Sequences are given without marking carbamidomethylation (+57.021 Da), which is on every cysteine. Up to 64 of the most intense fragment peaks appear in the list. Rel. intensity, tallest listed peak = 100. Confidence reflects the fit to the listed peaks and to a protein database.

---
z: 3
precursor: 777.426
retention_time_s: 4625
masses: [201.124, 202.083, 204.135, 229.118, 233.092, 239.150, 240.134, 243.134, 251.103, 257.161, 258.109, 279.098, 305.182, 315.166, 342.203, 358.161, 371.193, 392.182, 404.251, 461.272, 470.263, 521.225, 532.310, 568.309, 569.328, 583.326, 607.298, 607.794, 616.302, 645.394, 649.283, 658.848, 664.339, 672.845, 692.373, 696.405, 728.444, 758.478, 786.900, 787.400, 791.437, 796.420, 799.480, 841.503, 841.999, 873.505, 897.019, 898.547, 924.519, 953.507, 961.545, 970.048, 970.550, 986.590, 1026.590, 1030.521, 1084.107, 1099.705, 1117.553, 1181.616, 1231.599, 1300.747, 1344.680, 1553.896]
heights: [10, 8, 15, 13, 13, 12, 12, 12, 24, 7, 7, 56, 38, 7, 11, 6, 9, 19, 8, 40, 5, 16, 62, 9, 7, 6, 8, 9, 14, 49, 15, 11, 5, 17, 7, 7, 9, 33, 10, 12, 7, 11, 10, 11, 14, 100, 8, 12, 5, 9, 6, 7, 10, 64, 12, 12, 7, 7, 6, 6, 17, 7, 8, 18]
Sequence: YDLEQKPGVSNLLDLLAGVTGK
Certainty: firm
Mods: none; Explained intensity: 83%; Bond coverage: 18 of 21; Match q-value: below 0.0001; Precursor neutral mass: 2329.256 Da; Order taken from the database: P7-V9, G21-K22
Marked peaks:
* 201.124 = internal VT
* 202.083 = internal SN
* 204.135 = y2
* 229.118 = internal DL
* 243.134 = internal LE
* 251.103 = a2
* 257.161 = internal QK
* 258.109 = internal EQ
* 279.098 = b2
* 305.182 = y3
* 315.166 = internal SNL
* 342.203 = internal LLD
* 358.161 = internal DLE
* 371.193 = internal LEQ
* 392.182 = b3
* 404.251 = y4
* 461.272 = y5
* 521.225 = b4
* 532.310 = y6
* 568.309 = internal PGVSNL
* 607.298 = b11-H2O++
* 607.794 = b11-NH3++
* 616.302 = b11++
* 645.394 = y7
* 649.283 = b5
* 672.845 = b12++
* 758.478 = y8
* 786.900 = b14++
* 787.400 = b14++ M+1
* 841.503 = y17++
* 841.999 = y17++ M+1
* 873.505 = y9
* 897.019 = y18-NH3++
* 970.048 = y19++
* 970.550 = y19++ M+1
* 986.590 = y10
* 1026.590 = y20++
* 1030.521 = b9
* 1084.107 = y21++
* 1117.553 = b10
* 1231.599 = b11
* 1300.747 = y13
* 1344.680 = b12
* 1553.896 = y16

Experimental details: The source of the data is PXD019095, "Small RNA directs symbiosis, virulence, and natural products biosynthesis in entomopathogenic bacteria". The biological source of the sample is Photorhabdus laumondii. The study examines how the Hfq-dependent small RNA ArcZ controls specialized metabolite production in entomopathogenic bacteria by base-pairing with the mRNA of the repressor HexA. Label-free proteomics of bacterial cell pellets was used alongside transcriptomics to describe the regulon. Proteins were cut into peptides with trypsin. The mass spectrometer was Q Exactive.